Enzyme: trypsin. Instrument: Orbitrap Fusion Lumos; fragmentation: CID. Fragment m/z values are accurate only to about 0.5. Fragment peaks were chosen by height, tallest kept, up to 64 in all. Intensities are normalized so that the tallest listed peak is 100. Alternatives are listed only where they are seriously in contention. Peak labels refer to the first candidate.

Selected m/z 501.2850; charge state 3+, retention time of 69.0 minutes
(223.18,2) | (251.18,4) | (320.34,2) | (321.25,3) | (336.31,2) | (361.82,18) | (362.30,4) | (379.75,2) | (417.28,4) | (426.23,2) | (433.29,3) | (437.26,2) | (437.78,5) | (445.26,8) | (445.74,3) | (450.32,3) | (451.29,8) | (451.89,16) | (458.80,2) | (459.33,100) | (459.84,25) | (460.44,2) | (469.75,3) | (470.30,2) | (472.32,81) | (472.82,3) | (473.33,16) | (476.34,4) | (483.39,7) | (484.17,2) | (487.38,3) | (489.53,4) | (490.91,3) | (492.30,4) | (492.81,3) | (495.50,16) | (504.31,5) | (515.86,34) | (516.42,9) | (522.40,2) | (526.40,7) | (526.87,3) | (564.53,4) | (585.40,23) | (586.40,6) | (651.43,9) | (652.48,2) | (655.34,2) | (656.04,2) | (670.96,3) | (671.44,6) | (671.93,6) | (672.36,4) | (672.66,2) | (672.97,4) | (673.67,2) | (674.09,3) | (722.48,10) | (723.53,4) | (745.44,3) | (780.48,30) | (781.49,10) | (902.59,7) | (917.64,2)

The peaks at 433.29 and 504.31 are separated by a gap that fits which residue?
Subtraction gives 71.02, which matches the residue mass of alanine (A) (71.04).

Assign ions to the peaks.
{"y4": 472.32, "y5 +L": 585.40, "y6 +H": 722.48, "y6^2": 361.82, "b2 +[+304.2071]-AG": 433.29, "b3 +A": 504.31, "b4 +F": 651.43, "b5 +E": 780.48, "b6^2 +H": 459.33, "b7^2 +L": 515.86, "a3": 476.34, "precursor-H2O^3": 495.50, "y5+i": 586.40, "b4+i": 652.48, "y6+i": 723.53, "b5+i": 781.49}

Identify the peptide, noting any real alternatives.
[+304.2071]-AGAFEHLPSLR (99%)

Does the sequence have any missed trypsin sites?
The peptide contains none.